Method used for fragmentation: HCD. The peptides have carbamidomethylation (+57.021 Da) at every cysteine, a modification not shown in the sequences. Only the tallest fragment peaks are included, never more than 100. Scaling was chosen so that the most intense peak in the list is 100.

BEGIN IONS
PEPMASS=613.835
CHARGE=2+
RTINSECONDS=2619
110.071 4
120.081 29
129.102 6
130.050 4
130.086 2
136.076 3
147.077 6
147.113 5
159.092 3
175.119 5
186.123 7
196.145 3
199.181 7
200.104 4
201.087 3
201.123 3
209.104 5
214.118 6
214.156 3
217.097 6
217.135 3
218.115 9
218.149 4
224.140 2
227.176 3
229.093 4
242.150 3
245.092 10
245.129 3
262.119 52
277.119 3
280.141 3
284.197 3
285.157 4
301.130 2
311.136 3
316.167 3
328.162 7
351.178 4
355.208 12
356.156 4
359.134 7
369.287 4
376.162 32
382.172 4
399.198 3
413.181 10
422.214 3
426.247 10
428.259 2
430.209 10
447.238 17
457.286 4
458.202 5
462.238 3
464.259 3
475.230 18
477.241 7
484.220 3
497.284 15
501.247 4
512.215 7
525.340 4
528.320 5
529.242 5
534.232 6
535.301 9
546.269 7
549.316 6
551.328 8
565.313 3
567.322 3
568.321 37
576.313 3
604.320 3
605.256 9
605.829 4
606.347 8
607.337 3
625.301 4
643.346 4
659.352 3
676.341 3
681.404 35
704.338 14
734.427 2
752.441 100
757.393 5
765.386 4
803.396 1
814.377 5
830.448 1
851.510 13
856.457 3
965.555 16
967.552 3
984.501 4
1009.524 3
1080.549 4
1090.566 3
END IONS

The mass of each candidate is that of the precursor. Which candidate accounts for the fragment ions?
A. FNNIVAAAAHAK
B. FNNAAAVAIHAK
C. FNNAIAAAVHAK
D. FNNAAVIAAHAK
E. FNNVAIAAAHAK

Option E. The number of matched b and y ions is 13 for A, 9 for B, 9 for C, 11 for D and 16 for E.

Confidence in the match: firm, 99%
Peak labels:
110.071 → imm H
120.081 → imm F
129.102 → y1-H2O
130.086 → y1-NH3
147.113 → y1
186.123 → internal NV-CO
201.123 → y2-NH3
209.104 → internal AH
214.118 → internal NV
218.149 → y2
229.093 → internal NN
245.092 → b2-NH3
262.119 → b2
280.141 → internal AAH
284.197 → internal VAI
285.157 → internal NVA
328.162 → internal NNV
351.178 → internal AAAH
355.208 → y3
359.134 → b3-NH3
376.162 → b3
399.198 → internal NNVA
426.247 → y4
447.238 → a4
458.202 → b4-NH3
475.230 → b4
497.284 → y5
529.242 → b5-NH3
546.269 → b5
568.321 → y6
659.352 → b6
681.404 → y7
752.441 → y8
851.510 → y9
965.555 → y10
1009.524 → b10